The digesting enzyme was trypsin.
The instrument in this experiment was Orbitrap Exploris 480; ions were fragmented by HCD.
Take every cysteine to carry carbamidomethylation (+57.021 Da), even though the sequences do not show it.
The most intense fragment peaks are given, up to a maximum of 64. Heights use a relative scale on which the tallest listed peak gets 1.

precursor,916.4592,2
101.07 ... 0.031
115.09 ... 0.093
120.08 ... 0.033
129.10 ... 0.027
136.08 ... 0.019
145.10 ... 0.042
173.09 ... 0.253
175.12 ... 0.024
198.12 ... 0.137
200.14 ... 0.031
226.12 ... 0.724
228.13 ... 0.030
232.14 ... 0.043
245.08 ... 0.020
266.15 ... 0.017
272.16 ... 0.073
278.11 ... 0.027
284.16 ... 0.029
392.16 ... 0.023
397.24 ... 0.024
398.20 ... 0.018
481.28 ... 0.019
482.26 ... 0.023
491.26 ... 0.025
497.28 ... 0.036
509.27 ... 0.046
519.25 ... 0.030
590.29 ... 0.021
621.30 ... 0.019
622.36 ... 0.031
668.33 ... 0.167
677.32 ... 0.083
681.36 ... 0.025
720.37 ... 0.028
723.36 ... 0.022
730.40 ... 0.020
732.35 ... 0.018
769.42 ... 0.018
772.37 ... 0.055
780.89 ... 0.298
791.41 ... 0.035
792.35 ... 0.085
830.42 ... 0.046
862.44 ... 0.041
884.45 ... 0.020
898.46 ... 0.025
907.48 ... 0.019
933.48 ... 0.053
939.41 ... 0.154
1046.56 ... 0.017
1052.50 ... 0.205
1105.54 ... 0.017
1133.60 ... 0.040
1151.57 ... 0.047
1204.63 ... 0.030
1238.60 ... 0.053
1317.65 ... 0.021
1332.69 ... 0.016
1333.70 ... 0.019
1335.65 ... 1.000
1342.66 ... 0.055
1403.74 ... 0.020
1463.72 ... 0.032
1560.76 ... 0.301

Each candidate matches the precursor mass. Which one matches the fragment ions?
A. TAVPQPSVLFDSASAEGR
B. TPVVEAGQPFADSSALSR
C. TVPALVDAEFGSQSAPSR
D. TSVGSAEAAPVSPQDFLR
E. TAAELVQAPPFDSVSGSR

Pick A, TAVPQPSVLFDSASAEGR.

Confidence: near certain
Ions assigned: 101.07 immonium Q, 120.08 immonium F, 145.10 a2+, 173.09 b2+, 175.12 y1+, 198.12 PQ-CO internal, 226.12 PQ internal, 232.14 y2+, 266.15 PSV-H2O internal, 272.16 b3+, 284.16 PSV internal, 397.24 PSVL internal, 497.28 b5+, 509.27 PQPSV internal, 519.25 y5+, 590.29 y6+, 622.36 PQPSVL internal, 668.33 y13++, 677.32 y7+, 681.36 b7+, 723.36 y14-H2O++, 732.35 y14++, 772.37 y15-NH3++, 780.89 y15++, 792.35 y8+, 830.42 y16++, 939.41 y9+, 1052.50 y10+, 1151.57 y11+, 1238.60 y12+, 1317.65 y13-H2O+, 1335.65 y13+, 1463.72 y14+, 1560.76 y15+